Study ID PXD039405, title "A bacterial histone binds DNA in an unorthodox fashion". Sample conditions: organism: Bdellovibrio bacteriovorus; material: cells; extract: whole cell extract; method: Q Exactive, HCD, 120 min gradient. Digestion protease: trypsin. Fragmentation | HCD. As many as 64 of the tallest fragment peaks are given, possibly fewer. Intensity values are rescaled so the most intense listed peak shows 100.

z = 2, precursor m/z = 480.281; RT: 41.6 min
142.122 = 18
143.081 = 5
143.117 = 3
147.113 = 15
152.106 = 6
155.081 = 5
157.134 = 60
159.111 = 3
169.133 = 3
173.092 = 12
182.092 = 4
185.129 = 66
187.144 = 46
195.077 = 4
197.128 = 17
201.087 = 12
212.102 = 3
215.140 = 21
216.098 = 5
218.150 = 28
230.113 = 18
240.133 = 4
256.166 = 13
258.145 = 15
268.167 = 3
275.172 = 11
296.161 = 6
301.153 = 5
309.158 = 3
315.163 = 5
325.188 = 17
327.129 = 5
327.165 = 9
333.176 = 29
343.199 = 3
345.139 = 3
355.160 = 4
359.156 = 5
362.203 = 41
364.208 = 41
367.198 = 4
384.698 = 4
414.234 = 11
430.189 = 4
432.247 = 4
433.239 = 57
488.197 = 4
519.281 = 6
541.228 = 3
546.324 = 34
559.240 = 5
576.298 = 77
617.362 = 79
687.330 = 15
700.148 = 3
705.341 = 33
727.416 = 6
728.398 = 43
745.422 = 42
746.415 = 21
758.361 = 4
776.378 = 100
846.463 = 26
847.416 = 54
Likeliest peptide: LTQAIASQK, probability 0.99
Mods: none
Elemental formula: C41H74N12O14
Backbone bonds with an ion: 8 of 8
Source protein: Threonine ammonia-lyase (B9G79_13350, A0A1Z3NAI7)
Location: 343-351
Measured neutral mass: 958.547 Da
Peak identities: {"y(1)": 147.113, "y(2)": 275.172, "y(3)": 362.203, "y(4)": 433.239, "y(5)": 546.324, "y(6)": 617.362, "y(7)": 745.422, "y(8)": 846.463, "b(2)": 215.140, "b(3)": 343.199, "b(4)": 414.234, "y(2)-NH3": 258.145, "y(7)-H2O": 727.416, "y(7)-NH3": 728.398, "y(7)-H2O++": 364.208, "b(2)-H2O": 197.128, "b(3)-H2O": 325.188, "a(2)": 187.144, "int TQ-H2O": 212.102, "int SQ": 216.098, "int TQ": 230.113, "int TQA": 301.153}
Probably co-isolated: LAAEGSVDAK [z=2] - b(2) 185.129, y(2) 218.150, b(3) 256.166, y(3) 333.176, y(4) 432.247, y(5) 519.281, y(6) 576.298, y(7) 705.341, y(8) 776.378, y(9) 847.416